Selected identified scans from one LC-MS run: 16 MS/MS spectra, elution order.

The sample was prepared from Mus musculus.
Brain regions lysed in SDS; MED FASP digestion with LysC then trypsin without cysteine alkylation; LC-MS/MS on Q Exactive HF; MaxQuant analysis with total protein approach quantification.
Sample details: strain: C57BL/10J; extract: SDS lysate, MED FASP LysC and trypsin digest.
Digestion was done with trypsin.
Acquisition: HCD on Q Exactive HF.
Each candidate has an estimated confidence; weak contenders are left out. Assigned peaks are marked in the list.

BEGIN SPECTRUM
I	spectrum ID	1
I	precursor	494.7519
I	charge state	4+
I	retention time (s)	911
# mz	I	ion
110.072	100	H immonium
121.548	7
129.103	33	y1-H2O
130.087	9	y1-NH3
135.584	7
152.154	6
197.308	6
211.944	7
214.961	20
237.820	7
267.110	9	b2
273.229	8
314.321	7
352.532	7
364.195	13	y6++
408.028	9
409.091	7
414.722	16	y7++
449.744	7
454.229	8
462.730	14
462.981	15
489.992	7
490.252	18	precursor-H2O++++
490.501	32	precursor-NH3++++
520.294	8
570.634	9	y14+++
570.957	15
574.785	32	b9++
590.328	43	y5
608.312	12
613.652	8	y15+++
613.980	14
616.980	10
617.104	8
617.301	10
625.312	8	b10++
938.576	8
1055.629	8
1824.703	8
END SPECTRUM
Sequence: HEAQRHFLETHDARTK - 90%
Modifications: none; Calculated monoisotopic mass: 1974.9773 Da; Mass error: +0.6 ppm; Matched intensity: 57%; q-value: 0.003

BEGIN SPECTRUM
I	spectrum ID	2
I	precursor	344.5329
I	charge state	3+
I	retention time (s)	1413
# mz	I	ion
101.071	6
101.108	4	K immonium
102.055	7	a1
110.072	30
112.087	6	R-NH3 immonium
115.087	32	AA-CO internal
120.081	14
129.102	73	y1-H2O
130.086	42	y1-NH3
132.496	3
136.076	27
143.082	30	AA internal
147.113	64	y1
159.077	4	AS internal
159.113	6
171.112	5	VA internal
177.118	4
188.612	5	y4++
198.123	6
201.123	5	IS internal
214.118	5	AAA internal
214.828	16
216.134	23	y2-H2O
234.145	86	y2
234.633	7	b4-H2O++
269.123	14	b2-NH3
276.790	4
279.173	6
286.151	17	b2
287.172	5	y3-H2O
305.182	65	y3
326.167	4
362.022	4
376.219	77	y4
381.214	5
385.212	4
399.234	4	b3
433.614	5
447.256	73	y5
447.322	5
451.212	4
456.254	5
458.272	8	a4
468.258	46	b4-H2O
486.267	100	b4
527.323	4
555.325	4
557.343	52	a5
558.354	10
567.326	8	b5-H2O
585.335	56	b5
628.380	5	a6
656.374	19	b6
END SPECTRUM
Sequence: ERISVAAASK - 99%
Modifications: none; Calculated monoisotopic mass: 1030.5771 Da; Mass error: -0.2 ppm; Matched intensity: 84%; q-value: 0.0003

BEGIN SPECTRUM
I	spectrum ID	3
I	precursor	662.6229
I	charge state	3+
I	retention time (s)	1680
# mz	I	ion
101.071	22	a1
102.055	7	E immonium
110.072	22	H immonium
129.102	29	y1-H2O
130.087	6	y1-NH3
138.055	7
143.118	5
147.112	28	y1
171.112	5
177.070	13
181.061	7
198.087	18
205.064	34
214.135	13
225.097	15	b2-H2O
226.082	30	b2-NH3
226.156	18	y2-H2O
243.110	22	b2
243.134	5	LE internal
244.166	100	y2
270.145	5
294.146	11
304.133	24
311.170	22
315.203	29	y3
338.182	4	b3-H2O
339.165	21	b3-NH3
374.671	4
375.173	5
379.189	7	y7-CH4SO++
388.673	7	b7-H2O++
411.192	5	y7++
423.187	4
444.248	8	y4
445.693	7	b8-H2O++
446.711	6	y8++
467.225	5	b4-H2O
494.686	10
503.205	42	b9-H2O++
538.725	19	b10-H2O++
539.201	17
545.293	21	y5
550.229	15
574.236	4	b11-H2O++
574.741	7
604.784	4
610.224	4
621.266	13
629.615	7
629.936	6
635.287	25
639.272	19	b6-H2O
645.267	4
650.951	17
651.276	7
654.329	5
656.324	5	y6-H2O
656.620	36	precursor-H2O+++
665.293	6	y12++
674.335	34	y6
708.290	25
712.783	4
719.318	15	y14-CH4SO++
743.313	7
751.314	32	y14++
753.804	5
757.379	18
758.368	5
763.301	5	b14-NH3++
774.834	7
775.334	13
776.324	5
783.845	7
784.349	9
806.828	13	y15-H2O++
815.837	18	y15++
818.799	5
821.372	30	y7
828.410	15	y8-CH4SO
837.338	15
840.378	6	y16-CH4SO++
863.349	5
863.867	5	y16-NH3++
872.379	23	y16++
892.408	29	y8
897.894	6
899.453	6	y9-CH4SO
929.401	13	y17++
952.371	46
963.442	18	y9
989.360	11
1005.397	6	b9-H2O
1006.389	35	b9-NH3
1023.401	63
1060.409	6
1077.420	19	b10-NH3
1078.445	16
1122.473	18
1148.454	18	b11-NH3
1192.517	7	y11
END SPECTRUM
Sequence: QNLEGDHNDAAM(ox)ETEAPK - 99%
Modifications: oxidation on M12; Calculated monoisotopic mass: 1984.8432 Da; Mass error: +1.8 ppm; Matched intensity: 60%; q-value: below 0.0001

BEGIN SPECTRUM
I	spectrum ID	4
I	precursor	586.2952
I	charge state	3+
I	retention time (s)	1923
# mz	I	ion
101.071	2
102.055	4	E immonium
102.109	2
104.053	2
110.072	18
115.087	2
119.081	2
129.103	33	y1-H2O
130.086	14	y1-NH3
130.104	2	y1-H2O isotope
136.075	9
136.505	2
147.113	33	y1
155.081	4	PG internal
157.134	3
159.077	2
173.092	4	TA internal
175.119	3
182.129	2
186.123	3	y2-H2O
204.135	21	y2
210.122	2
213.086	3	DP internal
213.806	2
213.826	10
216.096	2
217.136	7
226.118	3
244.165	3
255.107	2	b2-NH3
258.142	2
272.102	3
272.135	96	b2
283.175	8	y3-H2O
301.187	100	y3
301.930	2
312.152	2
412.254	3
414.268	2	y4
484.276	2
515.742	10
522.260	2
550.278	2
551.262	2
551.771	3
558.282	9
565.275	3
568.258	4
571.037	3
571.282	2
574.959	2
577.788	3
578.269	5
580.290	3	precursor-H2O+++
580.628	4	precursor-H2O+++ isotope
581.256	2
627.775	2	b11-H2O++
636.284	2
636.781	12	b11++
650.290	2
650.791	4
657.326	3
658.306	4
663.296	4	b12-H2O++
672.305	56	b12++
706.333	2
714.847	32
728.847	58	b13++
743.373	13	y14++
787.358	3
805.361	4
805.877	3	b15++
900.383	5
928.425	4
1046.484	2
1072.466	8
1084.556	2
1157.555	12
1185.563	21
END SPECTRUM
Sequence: RDPPRETCTDTALPGK - 90%
Modifications: none; Calculated monoisotopic mass: 1755.8574 Da; Mass error: +3.6 ppm; Matched intensity: 65%; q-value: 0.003

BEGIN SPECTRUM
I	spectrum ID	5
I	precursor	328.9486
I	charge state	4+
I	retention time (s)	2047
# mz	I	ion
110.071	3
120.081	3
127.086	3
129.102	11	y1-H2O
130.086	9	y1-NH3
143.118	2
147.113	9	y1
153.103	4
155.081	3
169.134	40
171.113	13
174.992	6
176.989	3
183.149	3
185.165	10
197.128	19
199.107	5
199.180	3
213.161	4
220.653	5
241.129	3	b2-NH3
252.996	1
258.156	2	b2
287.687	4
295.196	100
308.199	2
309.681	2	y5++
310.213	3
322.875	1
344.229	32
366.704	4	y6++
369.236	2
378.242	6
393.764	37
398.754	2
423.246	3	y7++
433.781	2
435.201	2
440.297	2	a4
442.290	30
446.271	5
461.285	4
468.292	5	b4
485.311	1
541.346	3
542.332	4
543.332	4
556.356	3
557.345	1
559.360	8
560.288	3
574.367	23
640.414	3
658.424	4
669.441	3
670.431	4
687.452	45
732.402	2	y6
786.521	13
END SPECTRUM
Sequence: TRPLLNIRSDK - 90%
Modifications: none; Calculated monoisotopic mass: 1311.7623 Da; Mass error: +2.3 ppm; Matched intensity: 10%; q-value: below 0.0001
Probable second peptide in the scan: TPVLIRASK (3+, m/z 328.88): b2 199.107, y4 461.285, y5 574.367, y6 687.452, y7 786.521

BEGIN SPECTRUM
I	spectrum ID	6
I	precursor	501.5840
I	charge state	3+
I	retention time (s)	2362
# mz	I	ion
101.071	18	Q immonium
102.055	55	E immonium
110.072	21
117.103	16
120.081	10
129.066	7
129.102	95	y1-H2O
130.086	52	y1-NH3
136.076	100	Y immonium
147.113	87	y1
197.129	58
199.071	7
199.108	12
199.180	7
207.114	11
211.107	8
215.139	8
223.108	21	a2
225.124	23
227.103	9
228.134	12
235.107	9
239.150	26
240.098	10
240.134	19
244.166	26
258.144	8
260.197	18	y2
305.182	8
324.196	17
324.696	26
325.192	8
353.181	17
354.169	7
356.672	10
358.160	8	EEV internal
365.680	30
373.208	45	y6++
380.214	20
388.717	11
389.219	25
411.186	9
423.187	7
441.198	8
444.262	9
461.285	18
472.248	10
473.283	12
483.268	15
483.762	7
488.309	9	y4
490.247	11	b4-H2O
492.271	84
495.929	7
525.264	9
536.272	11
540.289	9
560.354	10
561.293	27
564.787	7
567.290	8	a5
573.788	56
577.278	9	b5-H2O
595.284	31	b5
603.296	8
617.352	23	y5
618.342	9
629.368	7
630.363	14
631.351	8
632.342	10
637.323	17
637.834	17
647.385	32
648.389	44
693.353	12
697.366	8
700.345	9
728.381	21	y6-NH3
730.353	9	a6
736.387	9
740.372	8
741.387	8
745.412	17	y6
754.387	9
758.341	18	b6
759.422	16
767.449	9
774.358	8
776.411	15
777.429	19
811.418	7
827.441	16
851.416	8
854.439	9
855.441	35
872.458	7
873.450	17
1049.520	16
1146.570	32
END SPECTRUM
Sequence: SYRTSYQEEVIK - 90%
Modifications: none; Calculated monoisotopic mass: 1501.7413 Da; Mass error: -7.4 ppm; Matched intensity: 34%; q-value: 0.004
Probable second peptide in the scan: VQKPPTDVTYPEK (3+, m/z 501.27): b2 228.134, y4 536.272, y5 637.323, y6 736.387, y7 851.416, y9 1049.520, y10 1146.570

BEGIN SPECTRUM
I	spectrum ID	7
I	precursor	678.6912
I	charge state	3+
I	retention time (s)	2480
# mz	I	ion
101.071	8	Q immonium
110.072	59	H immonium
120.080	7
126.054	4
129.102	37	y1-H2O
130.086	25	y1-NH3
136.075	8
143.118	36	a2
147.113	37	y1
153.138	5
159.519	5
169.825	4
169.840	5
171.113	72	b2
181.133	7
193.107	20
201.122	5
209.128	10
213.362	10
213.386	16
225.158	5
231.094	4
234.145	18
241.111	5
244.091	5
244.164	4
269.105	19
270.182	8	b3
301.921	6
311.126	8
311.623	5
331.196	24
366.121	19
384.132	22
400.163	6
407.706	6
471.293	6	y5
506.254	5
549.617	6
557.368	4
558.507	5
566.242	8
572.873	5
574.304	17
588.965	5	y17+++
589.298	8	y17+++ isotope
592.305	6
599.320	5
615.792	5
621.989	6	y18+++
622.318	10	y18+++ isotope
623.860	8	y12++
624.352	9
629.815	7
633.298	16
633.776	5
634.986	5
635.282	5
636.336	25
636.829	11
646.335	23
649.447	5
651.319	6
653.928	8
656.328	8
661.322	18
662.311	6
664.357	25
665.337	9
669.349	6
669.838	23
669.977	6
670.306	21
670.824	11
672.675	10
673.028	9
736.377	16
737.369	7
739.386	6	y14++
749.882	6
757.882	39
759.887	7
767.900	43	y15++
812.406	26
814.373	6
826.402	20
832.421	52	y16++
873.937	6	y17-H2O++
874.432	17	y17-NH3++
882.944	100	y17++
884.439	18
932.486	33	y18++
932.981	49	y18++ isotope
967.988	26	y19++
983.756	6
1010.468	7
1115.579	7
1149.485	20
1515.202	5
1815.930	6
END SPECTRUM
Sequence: VAVTEGCQPSRVHAQGPGLK - 90%
Modifications: none; Calculated monoisotopic mass: 2033.0476 Da; Mass error: +2.0 ppm; Matched intensity: 45%; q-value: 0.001

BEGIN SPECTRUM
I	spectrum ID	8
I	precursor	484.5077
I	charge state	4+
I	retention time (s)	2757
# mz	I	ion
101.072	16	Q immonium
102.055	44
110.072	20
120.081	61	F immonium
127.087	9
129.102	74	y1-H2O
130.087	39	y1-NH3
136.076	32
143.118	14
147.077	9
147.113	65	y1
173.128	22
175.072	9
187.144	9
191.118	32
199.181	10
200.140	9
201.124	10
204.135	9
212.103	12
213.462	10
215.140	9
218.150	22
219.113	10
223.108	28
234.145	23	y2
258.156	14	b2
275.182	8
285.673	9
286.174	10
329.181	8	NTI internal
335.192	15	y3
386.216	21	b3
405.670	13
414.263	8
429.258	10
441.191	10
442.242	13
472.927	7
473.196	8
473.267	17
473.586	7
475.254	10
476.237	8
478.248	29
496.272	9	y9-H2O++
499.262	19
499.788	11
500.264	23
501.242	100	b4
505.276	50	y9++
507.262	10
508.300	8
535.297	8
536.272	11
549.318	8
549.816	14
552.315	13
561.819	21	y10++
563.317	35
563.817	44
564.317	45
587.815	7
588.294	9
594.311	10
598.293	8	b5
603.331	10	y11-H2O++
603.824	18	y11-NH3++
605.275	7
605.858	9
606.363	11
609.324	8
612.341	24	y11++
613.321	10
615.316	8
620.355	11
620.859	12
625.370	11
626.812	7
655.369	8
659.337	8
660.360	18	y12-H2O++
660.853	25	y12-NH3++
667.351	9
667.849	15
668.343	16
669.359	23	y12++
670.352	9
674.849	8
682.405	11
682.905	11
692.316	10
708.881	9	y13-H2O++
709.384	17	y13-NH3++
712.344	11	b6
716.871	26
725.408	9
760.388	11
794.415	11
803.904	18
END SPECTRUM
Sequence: RTQDPNTIFRGNSLTSK - 99%
Modifications: none; Calculated monoisotopic mass: 1933.9970 Da; Mass error: +2.4 ppm; Matched intensity: 39%; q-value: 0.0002

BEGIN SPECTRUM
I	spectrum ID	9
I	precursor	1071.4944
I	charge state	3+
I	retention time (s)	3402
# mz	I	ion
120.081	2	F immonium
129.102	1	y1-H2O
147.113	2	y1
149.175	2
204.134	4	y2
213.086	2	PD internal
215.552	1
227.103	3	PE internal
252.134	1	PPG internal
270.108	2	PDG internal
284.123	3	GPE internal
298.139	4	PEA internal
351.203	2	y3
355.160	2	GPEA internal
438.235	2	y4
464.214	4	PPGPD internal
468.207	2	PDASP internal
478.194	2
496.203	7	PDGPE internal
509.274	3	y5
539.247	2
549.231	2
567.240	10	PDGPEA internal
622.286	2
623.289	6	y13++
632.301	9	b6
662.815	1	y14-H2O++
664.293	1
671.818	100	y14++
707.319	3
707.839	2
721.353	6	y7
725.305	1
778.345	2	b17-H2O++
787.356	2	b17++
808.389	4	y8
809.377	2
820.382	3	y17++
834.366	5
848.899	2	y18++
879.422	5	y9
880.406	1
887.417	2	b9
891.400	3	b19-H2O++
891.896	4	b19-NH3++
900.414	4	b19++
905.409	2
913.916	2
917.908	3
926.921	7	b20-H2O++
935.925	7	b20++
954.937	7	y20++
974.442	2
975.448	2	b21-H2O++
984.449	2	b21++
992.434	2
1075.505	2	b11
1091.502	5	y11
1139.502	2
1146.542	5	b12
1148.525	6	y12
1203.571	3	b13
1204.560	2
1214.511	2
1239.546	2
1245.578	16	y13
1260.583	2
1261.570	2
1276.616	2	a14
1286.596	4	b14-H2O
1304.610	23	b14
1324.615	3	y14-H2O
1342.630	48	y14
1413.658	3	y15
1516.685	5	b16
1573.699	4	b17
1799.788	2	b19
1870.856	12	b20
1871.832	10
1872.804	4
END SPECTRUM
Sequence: SSTEARPGTSTAGTPDGPEAPPGPDASPDASFGK - 99%
Modifications: none; Calculated monoisotopic mass: 3211.4542 Da; Mass error: +2.2 ppm; Matched intensity: 86%; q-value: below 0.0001

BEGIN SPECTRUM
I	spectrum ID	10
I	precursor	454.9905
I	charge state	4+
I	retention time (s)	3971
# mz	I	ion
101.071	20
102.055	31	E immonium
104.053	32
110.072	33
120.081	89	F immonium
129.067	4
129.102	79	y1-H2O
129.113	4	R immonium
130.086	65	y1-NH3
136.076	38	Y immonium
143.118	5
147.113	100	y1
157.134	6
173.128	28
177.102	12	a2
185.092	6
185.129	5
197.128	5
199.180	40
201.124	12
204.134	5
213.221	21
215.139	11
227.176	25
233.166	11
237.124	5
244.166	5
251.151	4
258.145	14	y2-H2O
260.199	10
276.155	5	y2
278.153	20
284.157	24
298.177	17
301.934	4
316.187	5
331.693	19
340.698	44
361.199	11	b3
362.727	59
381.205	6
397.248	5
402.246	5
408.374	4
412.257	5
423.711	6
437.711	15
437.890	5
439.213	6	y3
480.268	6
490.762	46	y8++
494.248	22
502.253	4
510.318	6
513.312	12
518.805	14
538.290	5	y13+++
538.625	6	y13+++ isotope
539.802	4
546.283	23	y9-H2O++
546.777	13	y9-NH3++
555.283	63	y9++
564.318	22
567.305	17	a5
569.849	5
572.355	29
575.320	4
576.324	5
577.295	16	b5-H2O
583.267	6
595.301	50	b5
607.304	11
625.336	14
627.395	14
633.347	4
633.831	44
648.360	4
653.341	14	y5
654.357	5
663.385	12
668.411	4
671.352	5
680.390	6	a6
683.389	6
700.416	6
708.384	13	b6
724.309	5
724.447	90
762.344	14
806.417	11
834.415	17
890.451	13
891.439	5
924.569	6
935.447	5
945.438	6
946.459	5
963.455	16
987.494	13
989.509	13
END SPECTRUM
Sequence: GFRFSIEGNRLTYEK - 99%
Modifications: none; Calculated monoisotopic mass: 1815.9268 Da; Mass error: +3.4 ppm; Matched intensity: 41%; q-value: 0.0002

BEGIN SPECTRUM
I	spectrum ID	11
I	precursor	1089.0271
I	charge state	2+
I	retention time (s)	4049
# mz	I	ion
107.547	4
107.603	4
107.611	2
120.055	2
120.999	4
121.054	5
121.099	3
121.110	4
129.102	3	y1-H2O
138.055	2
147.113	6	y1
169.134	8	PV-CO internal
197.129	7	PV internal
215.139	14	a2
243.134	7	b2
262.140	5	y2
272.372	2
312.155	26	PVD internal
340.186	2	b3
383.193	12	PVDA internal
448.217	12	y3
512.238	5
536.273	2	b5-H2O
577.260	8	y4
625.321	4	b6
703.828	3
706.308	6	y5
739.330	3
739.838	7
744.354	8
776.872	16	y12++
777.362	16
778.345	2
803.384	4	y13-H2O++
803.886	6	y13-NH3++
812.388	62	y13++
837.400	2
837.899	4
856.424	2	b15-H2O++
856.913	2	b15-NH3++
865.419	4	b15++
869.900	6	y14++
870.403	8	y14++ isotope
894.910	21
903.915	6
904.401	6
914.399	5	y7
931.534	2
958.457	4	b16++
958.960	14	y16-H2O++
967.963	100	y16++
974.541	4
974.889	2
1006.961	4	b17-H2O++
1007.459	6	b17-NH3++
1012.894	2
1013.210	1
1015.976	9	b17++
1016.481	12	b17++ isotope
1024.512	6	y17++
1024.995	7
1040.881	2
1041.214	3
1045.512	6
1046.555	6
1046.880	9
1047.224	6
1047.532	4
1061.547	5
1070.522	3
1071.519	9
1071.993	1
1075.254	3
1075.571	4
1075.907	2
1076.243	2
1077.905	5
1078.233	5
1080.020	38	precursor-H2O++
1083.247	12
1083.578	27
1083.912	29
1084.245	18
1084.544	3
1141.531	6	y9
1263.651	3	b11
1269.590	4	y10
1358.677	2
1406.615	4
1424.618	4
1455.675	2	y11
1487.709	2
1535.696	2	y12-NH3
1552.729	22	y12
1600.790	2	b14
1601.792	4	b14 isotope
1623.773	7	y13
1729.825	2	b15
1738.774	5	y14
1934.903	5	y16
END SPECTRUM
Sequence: EIPVDAPWQARHAEEWDK - 99%
Modifications: none; Calculated monoisotopic mass: 2176.0338 Da; Mass error: +2.7 ppm; Matched intensity: 61%; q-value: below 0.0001

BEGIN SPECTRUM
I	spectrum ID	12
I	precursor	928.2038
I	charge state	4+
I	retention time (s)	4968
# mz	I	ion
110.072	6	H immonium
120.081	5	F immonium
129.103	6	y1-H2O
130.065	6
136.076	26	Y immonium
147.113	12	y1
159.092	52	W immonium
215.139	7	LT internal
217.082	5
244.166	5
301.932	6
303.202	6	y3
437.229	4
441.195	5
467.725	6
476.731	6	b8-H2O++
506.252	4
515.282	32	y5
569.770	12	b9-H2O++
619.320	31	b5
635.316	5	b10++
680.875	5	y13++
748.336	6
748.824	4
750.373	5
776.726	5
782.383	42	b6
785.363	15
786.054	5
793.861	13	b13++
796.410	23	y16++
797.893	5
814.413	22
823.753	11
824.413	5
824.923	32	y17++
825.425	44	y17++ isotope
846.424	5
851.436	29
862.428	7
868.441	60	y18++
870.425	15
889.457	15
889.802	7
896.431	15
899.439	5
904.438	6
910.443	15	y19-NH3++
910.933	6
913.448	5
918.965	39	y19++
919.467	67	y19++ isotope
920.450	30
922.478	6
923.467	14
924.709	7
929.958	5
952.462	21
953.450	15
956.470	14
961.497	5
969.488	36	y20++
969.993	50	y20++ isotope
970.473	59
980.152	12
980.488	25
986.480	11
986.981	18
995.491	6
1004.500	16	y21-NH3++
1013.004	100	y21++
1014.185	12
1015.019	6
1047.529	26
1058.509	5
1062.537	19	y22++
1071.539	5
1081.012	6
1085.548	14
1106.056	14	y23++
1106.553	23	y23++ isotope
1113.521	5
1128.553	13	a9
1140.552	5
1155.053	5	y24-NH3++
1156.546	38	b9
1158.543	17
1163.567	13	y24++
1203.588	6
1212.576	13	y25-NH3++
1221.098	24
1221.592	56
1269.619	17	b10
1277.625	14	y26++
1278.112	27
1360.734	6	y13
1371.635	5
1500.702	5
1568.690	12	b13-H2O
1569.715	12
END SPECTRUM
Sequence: RDSFLYSTWLDDSVSTTSGGSSPGLTRSPHPDVGK - 99%
Modifications: none; Calculated monoisotopic mass: 3708.7656 Da; Mass error: +5.5 ppm; Matched intensity: 56%; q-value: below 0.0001

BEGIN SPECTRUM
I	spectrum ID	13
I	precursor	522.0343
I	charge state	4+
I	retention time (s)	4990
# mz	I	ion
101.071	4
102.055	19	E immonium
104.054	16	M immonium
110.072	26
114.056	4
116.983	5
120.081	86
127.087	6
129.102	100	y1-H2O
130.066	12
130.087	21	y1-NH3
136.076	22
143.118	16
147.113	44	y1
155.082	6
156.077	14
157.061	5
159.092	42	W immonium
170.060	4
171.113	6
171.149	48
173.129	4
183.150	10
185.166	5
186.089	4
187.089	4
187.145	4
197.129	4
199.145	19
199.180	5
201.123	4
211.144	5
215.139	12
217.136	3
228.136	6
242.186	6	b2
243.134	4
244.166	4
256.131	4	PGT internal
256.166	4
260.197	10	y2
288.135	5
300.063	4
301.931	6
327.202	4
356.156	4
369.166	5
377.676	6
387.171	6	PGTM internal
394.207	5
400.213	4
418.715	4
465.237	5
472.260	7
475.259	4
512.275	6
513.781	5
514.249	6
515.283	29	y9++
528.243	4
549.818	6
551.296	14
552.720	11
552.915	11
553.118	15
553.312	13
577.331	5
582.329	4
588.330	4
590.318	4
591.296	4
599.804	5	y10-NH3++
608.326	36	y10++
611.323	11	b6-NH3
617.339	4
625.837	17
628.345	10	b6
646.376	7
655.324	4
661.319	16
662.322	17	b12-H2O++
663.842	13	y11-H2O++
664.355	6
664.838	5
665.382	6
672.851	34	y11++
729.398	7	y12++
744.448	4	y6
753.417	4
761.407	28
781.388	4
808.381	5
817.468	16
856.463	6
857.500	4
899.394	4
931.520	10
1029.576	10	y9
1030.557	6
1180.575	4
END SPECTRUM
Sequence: LKPGTMIEWGNNWARAIK - 90%
Modifications: none; Calculated monoisotopic mass: 2084.0989 Da; Mass error: +4.4 ppm; Matched intensity: 39%; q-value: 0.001

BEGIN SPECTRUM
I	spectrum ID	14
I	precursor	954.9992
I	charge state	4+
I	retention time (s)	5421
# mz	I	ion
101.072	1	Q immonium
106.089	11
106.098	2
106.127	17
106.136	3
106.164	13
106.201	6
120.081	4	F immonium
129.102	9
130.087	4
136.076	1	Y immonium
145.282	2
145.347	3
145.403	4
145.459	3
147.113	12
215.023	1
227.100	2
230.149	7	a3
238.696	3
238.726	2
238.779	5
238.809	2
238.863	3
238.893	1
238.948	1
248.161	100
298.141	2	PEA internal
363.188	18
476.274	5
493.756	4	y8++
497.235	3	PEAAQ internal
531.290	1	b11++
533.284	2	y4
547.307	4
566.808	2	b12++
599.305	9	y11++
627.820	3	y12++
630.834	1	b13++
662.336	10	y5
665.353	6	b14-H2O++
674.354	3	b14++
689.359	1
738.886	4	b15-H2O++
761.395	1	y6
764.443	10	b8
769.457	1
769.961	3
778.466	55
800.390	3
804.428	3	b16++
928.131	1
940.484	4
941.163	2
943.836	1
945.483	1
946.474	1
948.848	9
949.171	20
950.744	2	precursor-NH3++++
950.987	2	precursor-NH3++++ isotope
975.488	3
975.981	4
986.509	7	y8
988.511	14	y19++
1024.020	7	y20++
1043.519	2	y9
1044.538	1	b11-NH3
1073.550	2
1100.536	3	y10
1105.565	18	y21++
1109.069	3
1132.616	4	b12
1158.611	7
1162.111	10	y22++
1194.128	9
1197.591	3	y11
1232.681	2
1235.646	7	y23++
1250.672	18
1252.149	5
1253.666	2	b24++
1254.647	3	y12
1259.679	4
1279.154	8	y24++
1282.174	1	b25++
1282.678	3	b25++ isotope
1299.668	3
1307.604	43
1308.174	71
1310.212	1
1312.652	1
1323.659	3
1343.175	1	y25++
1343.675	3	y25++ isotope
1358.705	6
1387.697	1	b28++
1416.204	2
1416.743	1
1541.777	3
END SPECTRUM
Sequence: VASRPGPVPEAAQSFLYAPRTPNVGGPGGPQVEWTAR - 99%
Modifications: none; Calculated monoisotopic mass: 3815.9496 Da; Mass error: +4.7 ppm; Matched intensity: 26%; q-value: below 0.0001
Probable second peptide in the scan: NVREATESFASDPILYRPVAVALDTK (3+, m/z 954.84): y1 147.113, y2 248.161, y3 363.188, y4 476.274, y5 547.307, b7 800.390

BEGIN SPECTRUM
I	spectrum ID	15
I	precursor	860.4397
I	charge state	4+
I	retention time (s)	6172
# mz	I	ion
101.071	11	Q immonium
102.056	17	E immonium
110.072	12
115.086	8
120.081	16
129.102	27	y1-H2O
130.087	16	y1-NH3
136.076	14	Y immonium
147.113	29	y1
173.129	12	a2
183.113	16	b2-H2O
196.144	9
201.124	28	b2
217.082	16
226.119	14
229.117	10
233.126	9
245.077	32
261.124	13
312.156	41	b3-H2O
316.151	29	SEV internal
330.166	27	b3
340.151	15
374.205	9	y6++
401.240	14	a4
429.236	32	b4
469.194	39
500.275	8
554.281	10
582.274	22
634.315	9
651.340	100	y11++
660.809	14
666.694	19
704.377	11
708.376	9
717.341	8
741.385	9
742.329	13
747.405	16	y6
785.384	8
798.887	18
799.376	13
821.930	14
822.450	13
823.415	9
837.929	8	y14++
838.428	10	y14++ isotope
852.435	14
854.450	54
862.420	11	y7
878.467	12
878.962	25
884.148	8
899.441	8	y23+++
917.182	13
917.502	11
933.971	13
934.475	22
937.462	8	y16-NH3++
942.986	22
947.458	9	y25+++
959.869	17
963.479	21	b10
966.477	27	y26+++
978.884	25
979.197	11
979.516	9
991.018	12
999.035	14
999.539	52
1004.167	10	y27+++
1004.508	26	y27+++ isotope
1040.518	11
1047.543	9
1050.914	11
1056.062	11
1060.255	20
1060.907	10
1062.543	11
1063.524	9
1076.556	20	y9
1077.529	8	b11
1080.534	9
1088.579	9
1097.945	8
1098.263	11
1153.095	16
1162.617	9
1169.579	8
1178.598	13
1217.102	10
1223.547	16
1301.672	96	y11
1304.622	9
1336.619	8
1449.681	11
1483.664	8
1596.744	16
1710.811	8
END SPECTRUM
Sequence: ISEVLGGSGYNSDRLCLPYIPQLTDEDRLSK - 90%
Modifications: none; Calculated monoisotopic mass: 3437.7137 Da; Mass error: +4.7 ppm; Matched intensity: 41%; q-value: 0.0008

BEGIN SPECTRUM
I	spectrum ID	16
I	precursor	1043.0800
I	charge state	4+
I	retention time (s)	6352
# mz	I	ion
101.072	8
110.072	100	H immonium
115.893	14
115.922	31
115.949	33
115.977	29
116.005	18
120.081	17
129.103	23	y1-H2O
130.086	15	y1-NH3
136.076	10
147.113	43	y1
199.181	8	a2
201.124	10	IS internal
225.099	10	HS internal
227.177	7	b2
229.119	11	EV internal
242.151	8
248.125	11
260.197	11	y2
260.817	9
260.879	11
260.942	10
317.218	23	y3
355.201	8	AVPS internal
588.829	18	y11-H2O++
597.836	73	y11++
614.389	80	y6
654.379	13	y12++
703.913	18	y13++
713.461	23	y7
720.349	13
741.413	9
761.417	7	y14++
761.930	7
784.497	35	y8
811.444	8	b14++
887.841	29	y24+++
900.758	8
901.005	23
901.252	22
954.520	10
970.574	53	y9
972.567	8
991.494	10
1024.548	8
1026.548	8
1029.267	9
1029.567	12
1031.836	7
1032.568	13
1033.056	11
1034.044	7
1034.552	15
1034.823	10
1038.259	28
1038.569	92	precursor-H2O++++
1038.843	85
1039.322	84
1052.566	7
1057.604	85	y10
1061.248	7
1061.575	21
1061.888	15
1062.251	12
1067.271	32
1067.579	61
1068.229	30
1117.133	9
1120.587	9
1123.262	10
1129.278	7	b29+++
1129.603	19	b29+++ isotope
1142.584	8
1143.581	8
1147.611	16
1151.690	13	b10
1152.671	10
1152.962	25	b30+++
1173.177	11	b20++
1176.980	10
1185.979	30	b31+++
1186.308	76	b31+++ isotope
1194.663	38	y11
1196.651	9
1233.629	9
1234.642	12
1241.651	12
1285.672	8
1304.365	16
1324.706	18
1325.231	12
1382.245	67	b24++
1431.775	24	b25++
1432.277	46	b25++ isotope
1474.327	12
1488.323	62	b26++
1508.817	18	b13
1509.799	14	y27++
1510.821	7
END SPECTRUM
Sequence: LLEVDNRVVLPMELPIRMLISSEDVLHSWAVPSLGLK - 90%
Modifications: none; Calculated monoisotopic mass: 4168.2792 Da; Mass error: +2.8 ppm; Matched intensity: 56%; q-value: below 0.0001